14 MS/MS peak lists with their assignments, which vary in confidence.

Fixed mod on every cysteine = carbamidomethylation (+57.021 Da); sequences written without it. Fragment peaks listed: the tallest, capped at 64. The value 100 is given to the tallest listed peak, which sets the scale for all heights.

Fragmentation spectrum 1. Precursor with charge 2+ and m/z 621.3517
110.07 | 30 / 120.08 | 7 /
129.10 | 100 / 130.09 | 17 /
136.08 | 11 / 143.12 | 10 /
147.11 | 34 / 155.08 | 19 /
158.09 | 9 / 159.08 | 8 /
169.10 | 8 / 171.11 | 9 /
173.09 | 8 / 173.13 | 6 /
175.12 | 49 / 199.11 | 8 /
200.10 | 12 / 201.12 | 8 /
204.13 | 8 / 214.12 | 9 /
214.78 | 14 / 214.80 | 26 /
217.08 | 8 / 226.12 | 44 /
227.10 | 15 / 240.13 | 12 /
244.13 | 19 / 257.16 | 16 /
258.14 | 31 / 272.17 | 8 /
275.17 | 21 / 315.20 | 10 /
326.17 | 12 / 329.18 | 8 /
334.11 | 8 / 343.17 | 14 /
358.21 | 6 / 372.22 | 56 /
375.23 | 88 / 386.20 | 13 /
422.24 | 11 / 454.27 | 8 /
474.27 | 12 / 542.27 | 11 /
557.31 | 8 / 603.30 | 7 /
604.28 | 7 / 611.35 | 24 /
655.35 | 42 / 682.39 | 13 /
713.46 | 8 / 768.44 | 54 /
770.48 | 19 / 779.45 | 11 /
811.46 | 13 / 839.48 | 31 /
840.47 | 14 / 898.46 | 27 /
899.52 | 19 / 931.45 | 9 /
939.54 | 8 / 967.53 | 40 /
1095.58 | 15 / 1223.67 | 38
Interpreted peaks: -
First choice: unidentified
Observed mass: 1240.689 Da

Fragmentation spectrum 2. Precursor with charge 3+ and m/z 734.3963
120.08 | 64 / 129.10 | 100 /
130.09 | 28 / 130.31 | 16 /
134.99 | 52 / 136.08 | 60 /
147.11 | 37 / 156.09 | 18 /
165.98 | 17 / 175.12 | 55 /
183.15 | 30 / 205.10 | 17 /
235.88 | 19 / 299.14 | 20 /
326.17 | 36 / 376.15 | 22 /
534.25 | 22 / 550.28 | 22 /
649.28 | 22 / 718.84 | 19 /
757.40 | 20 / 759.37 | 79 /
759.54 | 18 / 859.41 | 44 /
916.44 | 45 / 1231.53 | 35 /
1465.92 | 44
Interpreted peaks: -
First choice: unassigned
Observed mass: 2200.167 Da

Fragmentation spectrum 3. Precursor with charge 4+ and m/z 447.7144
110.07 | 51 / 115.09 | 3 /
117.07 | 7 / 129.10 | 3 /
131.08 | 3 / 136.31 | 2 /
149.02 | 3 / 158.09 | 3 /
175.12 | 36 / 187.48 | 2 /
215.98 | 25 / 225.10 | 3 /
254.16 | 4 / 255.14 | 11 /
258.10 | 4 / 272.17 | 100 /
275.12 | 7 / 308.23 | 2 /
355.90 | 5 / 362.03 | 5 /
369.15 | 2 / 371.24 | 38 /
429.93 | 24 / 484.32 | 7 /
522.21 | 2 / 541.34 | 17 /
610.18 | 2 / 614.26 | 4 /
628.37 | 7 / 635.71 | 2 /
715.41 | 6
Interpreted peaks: -
First choice: unassigned
Observed mass: 1786.828 Da

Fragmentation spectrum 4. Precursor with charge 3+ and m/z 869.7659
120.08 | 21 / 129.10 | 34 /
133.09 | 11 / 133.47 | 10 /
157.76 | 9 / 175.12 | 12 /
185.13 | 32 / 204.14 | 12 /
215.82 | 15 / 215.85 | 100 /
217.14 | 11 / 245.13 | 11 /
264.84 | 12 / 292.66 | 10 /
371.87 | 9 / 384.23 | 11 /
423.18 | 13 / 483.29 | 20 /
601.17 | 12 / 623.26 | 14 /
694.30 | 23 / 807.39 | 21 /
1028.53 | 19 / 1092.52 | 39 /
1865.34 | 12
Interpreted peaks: -
First choice: no confident match
Observed mass: 2606.276 Da

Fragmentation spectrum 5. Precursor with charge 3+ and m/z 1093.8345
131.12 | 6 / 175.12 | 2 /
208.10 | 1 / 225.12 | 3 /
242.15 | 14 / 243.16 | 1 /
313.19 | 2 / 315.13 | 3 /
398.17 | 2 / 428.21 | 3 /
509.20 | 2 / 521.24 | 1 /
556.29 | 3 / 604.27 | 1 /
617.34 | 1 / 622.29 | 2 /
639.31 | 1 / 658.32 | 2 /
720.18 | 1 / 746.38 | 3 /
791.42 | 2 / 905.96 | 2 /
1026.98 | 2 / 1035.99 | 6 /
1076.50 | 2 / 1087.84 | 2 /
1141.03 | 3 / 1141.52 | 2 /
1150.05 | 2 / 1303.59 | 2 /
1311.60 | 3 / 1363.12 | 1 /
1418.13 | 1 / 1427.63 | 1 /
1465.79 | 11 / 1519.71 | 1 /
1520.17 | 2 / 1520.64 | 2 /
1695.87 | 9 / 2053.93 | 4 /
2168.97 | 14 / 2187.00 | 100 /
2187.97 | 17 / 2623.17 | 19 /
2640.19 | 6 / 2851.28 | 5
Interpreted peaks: -
First choice: unidentified
Observed mass: 3278.482 Da

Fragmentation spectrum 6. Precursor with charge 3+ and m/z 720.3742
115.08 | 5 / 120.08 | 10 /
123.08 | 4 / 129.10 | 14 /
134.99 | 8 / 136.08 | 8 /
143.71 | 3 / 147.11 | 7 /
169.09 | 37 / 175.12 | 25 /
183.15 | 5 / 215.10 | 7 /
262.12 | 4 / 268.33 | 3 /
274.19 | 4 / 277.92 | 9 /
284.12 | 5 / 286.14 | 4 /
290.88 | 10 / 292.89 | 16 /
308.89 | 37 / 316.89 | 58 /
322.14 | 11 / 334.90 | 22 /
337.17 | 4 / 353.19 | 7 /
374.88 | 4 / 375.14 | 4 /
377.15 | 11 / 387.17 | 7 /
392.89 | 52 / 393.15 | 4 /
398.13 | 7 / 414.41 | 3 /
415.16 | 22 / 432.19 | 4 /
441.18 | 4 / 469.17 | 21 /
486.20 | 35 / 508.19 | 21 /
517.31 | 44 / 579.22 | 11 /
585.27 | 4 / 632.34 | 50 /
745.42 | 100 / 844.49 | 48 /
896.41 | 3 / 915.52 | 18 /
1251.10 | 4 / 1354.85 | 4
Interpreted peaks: -
First choice: not identified
Observed mass: 2158.101 Da

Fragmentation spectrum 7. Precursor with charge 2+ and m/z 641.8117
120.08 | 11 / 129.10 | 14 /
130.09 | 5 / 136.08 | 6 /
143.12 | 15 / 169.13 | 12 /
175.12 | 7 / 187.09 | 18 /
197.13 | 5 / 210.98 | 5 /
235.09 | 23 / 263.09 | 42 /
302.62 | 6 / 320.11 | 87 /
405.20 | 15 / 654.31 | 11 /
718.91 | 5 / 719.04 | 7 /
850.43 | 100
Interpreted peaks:
  654.31 y6
  850.43 y8
  263.09 b2
  320.11 b3
  129.10 y1-18
  130.09 y1-17
  235.09 a2
  169.13 PV-28 internal
  197.13 PV internal
  120.08 imm. F
First choice: MMGIPVGFDSTK
P(correct): 0.85
Species: Brachypodium distachyon
Observed mass: 1281.609 Da

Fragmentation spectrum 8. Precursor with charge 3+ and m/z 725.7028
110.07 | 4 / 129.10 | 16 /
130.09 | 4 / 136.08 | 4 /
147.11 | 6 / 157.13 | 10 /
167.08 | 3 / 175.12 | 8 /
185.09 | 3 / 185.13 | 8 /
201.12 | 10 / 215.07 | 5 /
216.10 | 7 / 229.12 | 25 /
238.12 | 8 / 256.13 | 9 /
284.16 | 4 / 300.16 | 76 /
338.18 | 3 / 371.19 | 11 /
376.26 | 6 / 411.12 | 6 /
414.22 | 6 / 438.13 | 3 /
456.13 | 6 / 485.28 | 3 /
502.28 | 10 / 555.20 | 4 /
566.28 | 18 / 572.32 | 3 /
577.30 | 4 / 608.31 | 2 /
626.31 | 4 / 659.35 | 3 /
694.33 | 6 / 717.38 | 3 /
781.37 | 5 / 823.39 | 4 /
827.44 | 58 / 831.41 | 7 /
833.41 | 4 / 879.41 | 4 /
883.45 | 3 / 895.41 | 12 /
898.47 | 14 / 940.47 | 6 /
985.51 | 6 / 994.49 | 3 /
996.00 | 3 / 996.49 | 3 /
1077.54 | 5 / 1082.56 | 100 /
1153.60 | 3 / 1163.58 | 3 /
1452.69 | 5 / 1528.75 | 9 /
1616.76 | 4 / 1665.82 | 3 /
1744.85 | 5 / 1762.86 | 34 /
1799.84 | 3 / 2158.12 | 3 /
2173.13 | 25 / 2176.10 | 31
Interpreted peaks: -
First choice: none found
Observed mass: 2174.087 Da

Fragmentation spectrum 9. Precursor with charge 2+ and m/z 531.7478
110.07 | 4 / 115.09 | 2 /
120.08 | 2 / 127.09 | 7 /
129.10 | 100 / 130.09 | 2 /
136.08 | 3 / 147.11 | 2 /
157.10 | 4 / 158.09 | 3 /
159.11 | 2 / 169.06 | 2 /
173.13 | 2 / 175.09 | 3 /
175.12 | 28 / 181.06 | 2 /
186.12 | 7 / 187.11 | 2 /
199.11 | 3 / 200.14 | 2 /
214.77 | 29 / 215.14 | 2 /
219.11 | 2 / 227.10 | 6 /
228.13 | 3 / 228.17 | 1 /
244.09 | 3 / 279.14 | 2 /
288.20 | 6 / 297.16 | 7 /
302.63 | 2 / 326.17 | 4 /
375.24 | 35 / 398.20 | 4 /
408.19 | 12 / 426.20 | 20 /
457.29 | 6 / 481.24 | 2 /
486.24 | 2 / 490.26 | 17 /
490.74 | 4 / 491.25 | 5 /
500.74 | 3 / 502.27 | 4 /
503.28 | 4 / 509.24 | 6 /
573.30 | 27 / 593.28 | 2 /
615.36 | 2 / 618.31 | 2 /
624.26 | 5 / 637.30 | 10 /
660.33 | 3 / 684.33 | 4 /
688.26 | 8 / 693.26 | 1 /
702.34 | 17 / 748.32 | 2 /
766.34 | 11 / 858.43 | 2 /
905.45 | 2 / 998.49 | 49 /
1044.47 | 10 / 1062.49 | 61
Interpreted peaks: -
First choice: no confident match
Observed mass: 1061.481 Da

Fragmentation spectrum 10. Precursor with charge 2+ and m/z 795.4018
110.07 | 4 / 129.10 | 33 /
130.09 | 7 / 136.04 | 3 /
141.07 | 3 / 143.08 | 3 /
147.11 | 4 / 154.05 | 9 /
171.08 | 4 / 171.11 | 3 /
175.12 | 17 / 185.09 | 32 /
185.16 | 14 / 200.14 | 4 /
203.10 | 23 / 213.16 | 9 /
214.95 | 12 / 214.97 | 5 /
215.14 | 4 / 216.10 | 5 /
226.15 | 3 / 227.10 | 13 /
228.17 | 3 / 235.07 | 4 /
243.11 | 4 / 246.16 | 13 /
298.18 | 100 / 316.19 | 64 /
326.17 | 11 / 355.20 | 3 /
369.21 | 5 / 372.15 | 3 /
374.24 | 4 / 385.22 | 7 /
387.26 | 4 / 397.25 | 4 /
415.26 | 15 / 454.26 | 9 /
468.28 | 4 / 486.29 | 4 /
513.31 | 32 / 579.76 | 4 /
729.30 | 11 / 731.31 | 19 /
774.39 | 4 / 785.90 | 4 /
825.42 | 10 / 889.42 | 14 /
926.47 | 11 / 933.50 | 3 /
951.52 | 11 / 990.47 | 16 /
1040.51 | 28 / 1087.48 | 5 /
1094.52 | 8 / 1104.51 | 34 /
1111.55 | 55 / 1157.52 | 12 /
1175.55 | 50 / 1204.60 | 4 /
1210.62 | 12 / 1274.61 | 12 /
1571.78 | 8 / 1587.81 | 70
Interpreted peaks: -
First choice: not identified
Observed mass: 1588.789 Da

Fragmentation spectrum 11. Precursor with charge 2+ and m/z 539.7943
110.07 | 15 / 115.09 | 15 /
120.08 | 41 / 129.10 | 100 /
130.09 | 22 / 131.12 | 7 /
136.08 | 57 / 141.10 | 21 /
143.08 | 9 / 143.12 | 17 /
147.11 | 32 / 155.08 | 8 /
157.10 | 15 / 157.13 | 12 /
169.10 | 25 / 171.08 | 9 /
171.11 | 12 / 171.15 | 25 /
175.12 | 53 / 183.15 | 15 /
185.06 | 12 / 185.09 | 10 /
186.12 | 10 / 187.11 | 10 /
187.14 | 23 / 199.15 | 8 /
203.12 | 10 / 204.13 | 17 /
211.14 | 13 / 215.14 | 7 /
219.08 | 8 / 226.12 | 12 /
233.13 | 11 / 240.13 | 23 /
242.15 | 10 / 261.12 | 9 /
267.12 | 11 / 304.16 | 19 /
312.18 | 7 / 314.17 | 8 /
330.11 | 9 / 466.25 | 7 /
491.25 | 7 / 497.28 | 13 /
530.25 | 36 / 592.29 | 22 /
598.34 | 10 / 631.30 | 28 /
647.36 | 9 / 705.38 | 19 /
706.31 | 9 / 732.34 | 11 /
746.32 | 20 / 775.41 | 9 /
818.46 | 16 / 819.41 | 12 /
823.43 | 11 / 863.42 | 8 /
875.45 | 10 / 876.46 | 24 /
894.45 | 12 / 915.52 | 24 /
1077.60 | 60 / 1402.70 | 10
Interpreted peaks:
  147.11 y1
  592.29 y6
  705.38 y7
  818.46 y8
  915.52 y9
  261.12 b2
  129.10 y1-18
  130.09 y1-17
  233.13 a2
  136.08 imm. Y
First choice: YPLITGESAK
P(correct): 0.95
Species: Brachypodium distachyon
Observed mass: 1077.574 Da

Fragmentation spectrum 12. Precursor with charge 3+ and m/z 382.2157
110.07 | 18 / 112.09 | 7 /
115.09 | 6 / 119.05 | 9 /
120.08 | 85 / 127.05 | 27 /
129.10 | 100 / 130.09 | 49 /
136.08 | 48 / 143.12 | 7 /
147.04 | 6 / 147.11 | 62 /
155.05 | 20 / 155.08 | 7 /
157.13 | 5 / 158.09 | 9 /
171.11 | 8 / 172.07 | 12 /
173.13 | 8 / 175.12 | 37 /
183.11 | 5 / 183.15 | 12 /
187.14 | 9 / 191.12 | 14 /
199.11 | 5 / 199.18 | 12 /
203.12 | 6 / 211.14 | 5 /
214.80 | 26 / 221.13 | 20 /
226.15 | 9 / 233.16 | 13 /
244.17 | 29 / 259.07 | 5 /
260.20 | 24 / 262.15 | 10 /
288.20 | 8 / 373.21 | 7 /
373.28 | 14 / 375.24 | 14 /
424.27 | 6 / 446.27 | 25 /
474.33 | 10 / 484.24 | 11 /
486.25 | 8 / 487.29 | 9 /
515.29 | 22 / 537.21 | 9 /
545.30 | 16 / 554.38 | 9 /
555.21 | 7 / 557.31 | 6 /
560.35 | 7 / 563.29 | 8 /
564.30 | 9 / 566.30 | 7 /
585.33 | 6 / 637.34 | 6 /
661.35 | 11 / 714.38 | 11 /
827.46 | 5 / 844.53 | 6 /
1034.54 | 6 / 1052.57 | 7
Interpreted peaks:
  147.11 y1
  260.20 y2
  373.28 y3
  187.14 y3(2+)
  474.33 y4
  844.53 y7
  487.29 y8(2+)
  172.07 b2
  129.10 y1-18
  130.09 y1-17
  155.05 b2-17
  555.21 b5-17
  112.09 imm. R-17
First choice: GNEDRVTLIK
P(correct): 0.95
Species: Brachypodium distachyon
Observed mass: 1143.625 Da

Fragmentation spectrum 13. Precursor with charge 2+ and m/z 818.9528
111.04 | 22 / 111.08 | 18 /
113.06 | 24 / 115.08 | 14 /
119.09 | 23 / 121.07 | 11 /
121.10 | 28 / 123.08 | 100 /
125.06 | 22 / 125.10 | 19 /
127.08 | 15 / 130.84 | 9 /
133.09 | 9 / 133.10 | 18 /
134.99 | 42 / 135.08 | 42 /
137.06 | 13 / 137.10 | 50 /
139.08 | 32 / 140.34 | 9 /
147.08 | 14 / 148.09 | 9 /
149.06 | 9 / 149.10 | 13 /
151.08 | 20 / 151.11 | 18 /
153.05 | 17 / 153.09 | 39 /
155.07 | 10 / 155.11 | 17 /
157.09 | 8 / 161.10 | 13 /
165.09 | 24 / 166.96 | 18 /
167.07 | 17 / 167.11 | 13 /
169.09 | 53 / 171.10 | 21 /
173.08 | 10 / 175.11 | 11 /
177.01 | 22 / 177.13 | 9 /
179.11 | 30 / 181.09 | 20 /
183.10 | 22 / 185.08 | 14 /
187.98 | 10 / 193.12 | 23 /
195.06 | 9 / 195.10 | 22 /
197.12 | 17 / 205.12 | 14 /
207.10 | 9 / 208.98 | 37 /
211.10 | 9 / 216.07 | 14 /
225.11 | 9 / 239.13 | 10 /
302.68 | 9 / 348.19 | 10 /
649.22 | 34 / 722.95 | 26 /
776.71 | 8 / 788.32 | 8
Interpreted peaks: -
First choice: unknown
Observed mass: 1635.891 Da

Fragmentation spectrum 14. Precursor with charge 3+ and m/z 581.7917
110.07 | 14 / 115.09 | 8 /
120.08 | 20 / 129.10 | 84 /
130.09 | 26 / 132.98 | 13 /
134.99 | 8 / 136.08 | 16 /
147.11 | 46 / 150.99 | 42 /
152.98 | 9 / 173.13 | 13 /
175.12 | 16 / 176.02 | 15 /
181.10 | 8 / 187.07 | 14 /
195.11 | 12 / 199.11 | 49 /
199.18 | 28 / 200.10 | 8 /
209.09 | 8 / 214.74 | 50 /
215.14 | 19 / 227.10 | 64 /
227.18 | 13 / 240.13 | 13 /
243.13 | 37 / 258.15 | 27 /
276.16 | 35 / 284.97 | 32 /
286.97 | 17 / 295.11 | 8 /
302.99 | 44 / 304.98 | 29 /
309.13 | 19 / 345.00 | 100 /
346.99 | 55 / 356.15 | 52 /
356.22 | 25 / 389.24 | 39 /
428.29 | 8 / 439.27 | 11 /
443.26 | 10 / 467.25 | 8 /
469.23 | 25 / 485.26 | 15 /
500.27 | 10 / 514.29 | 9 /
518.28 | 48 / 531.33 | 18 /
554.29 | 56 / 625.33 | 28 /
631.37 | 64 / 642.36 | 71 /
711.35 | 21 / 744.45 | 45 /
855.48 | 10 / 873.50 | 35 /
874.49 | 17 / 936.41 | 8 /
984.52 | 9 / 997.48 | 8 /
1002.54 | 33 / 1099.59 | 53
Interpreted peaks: -
First choice: no reliable match
Observed mass: 1742.353 Da

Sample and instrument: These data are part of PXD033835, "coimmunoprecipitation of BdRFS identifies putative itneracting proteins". The sample derives from Brachypodium distachyon. Peptides were generated by digestion with trypsin. Instrument of acquisition: Q Exactive HF. Fragment m/z values are singly charged equivalents where a charge could be assigned, and as recorded otherwise.